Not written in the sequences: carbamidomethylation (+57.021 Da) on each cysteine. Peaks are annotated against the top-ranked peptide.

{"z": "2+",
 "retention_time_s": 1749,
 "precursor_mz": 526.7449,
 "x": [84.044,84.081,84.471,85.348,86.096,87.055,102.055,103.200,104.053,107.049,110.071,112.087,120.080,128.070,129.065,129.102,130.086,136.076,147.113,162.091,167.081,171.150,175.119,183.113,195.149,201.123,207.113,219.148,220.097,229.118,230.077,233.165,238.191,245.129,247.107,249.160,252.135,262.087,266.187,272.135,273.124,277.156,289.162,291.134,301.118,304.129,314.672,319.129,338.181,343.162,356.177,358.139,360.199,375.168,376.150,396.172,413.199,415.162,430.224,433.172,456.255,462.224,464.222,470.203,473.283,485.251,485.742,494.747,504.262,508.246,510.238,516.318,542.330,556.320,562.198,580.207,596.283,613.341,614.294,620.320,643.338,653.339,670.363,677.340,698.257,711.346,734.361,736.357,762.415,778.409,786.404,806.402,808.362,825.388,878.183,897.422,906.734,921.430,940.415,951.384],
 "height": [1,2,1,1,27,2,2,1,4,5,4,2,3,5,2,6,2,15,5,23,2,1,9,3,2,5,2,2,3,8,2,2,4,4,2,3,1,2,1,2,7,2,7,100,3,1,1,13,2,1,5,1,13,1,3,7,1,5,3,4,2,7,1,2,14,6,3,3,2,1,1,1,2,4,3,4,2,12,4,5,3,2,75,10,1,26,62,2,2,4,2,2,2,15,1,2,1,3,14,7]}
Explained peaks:
y1 +R	175.12
y2 +N	289.16
y3 +A	360.20
y4 +L	473.28
y5 +M(ox)	620.32
y6 +G	677.34
y7 +G	734.36
y8 +Y	897.42
b2 +(+26)-EY	319.13
b3 +G	376.15
b4 +G	433.17
b5 +M(ox)	580.21
y2-NH3	272.14
y4-NH3	456.26
y5-CH4SO	556.32
y6-CH4SO	613.34
y7-CH4SO	670.36
b2-H2O	301.12
b3-H2O	358.14
b4-H2O	415.16
b5-H2O	562.20
a1	128.07
a2	291.13
prec-CH4SO^2	494.75
int(GGM(ox))	262.09
int(GGM(ox)L)	375.17
imm(E-H2O)	84.04
imm(L/I)	86.10
imm(N)	87.06
imm(E)	102.06
imm(M)	104.05
imm(R-NH3)	112.09
imm(Y)	136.08
Best hit: (+26)-EYGGM(ox)LANR
Reliability: 0.85
Modified residues: an acetaldehyde adduct on the N-terminus and oxidation on M5
Calculated monoisotopic mass: 1051.4757 Da
Matched intensity: 62%
Bond coverage: 8 of 8
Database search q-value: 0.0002
Source protein: succinate dehydrogenase (sdhA, A0A0S3UKA6)
Protein positions: 139-147
Protein's organism: Prevotella intermedia
Residues the ladder does not order: none

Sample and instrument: Material from Prevotella intermedia ATCC 25611 = DSM 20706 was analysed. The sample: strain: ATCC 25611. Proteolysis was carried out with trypsin. MS used: Orbitrap Fusion Lumos.